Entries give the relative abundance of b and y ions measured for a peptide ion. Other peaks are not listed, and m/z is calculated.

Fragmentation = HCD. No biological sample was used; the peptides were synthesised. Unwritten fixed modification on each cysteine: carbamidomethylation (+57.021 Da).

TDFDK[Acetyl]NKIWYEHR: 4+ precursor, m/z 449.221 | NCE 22
175.119 10 y1
217.082 170 b2
302.646 10 y4++
312.178 50 y2
395.685 50 y5++
439.235 40 y9+++
441.220 70 y3
452.227 20 y6++
477.577 90 y10+++
526.600 999 y11+++
564.943 290 y12+++
573.296 50 y8++
604.284 90 y4
658.349 80 y9++
715.862 160 y10++
790.363 100 y5
903.447 40 y6

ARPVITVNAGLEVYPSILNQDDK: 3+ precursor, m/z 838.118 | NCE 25
147.113 10 y1
228.146 40 b2
424.267 10 b4
426.259 50 b8++
461.777 60 b9++
490.288 190 b10++
505.225 20 y4
515.264 300 y9++
537.351 70 b5
546.830 220 b11++
596.796 210 y10++
611.351 659 b12++
619.268 80 y5
638.398 30 b6
646.330 10 y11++
660.885 300 b13++
732.352 100 y6
737.467 80 b7
742.417 100 b14++
831.423 10 y15++
845.436 30 y7
851.510 70 b8
922.547 70 b9
932.468 70 y8
979.568 270 b10
1029.521 999 y9
1092.652 80 b11
1192.584 420 y10
1221.695 180 b12
1291.653 120 y11
1320.763 190 b13
1420.695 80 y12
1483.827 110 b14
1590.801 10 y14

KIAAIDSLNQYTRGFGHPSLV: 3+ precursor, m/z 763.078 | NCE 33
118.086 91 y1
231.170 318 y2
242.186 227 b2
313.223 136 b3
318.202 114 y3
384.261 114 b4
415.255 999 y4
497.345 91 b5
552.314 45 y5
609.336 45 y6
612.372 68 b6
617.322 23 y11++
681.352 45 y12++
738.373 91 y13++
766.415 23 b14++
794.915 45 y14++
813.425 68 y8
838.431 159 y15++
868.460 136 b16++
895.945 159 y16++
936.989 250 b17++
952.487 136 y17++
988.005 136 y18++
1023.524 431 y19++
1070.574 45 y10
1080.066 114 y20++
1085.574 45 b20++
1233.637 68 y11
1475.739 23 y13

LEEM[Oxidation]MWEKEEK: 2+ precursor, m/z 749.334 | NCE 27
147.113 343 y1
243.134 687 b2
276.155 406 y2
372.177 219 b3
405.198 187 y3
519.212 125 b4
533.293 406 y4
563.749 219 y8++
628.270 999 y9++
650.252 62 b5
662.336 250 y5
676.281 94 b10++
692.792 468 y10++
836.332 62 b6
848.415 468 y6
965.374 219 b7
979.455 375 y7
1126.491 250 y8
1222.512 219 b9
1255.533 406 y9
1351.554 312 b10

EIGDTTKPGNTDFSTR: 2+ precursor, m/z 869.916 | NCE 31
175.119 30 y1
243.134 20 b2
363.199 20 y3
415.182 20 b4
497.733 30 y9++
510.267 140 y4
516.230 20 b5
561.781 50 y10++
612.304 10 y11++
617.278 20 b6
625.294 20 y5
662.828 50 y12++
720.342 10 y13++
726.342 20 y6
745.373 20 b7
748.852 60 y14++
805.394 30 y15++
840.385 10 y7
897.406 50 y8
994.459 999 y9
1122.554 90 y10
1223.601 60 y11
1229.564 20 b12
1324.649 30 y12
1496.698 40 y14

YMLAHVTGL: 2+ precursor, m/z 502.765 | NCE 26
132.102 110 y1
189.123 180 y2
290.171 70 y3
295.111 350 b2
355.713 10 y7++
389.239 20 y4
408.195 30 b3
408.707 20 b7++
437.218 20 b8++
526.298 140 y5
597.336 200 y6
616.291 50 b5
710.420 999 y7
715.360 90 b6
816.407 140 b7
841.460 290 y8
873.429 90 b8

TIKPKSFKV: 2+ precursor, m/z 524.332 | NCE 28
118.086 50 y1
215.139 200 b2
246.181 70 y2
417.266 579 y7++
465.792 549 b8++
473.808 30 y8++
480.282 60 y4
608.377 30 y5
705.429 999 y6
802.482 70 b7
833.524 579 y7

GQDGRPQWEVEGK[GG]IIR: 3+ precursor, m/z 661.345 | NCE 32
175.119 110 y1
186.087 170 b2
288.203 60 y2
301.114 30 b3
322.216 20 y4++
350.727 20 y5++
370.178 10 b7++
401.287 80 y3
463.217 60 b8++
464.782 30 y7++
514.237 80 b5
527.739 110 b9++
577.273 30 b10++
641.794 10 b11++
643.425 60 y4
700.446 440 y5
734.899 30 y11++
739.348 130 b7
829.489 539 y6
841.460 340 y13++
898.974 999 y14++
925.427 90 b8
928.557 420 y7
1054.470 210 b9
1057.600 140 y8
1153.538 40 b10
1243.679 50 y9
1468.791 20 y11

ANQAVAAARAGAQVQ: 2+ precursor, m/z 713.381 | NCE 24
147.076 240 y1
186.087 67 b2
246.145 266 y2
314.146 253 b3
374.203 80 y3
385.183 293 b4
427.236 27 b9++
445.241 40 y4
484.251 213 b5
502.262 40 y5
526.783 13 b12++
555.289 133 b6
573.299 93 y6
590.813 346 b13++
620.841 93 y13++
626.326 146 b7
640.347 333 b14++
697.363 80 b8
729.400 173 y7
800.437 346 y8
853.464 146 b9
871.474 426 y9
924.501 93 b10
942.512 999 y10
981.522 80 b11
1041.580 493 y11
1052.560 133 b12
1112.617 320 y12
1180.618 226 b13
1240.676 27 y13
1279.687 160 b14

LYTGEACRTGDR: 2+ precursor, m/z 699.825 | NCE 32
175.119 999 y1
277.155 300 b2
347.167 70 y3
378.202 90 b3
382.677 40 y6++
418.196 350 y7++
448.215 140 y4
482.717 20 y8++
511.228 100 y9++
561.751 250 y10++
604.316 20 y5
643.283 190 y11++
835.384 30 y7
951.435 60 b8
1122.496 30 y10
1224.531 829 b11

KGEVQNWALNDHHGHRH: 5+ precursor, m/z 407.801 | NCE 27
156.077 290 y1
186.124 60 b2
225.122 20 y3++
253.633 70 y4++
260.797 70 y6+++
271.650 50 b5++
299.139 10 y7+++
312.178 60 y2
315.166 320 b3
322.162 230 y5++
328.672 10 b6++
337.154 40 y8+++
374.848 300 y9+++
390.692 450 y6++
398.527 430 y10+++
414.235 539 b4
448.205 170 y7++
460.554 80 y11+++
498.568 10 y12+++
505.227 999 y8++
506.258 240 y4
529.587 30 b14+++
542.293 150 b5
561.769 789 y9++
575.273 30 b15+++
597.287 639 y10++
643.317 140 y5
656.336 150 b6
690.327 40 y11++
780.376 20 y6

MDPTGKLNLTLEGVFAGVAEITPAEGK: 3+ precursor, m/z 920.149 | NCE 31
147.113 30 y1
204.134 160 y2
247.075 120 b2
333.177 70 y3
404.214 30 y4
501.267 999 y5
536.279 20 b10++
602.314 460 y6
630.292 30 b6
645.340 20 y13++
657.342 30 b12++
685.853 290 b13++
715.398 190 y7
735.387 100 b14++
743.376 50 b7
808.921 30 b15++
844.441 370 y8
872.951 30 b17++
915.478 659 y9
970.503 100 b9
1014.547 160 y10
1071.568 619 y11
1129.590 20 b22++
1142.605 220 y12
1184.634 30 b11
1289.674 210 y13
1313.677 30 b12
1469.767 60 b14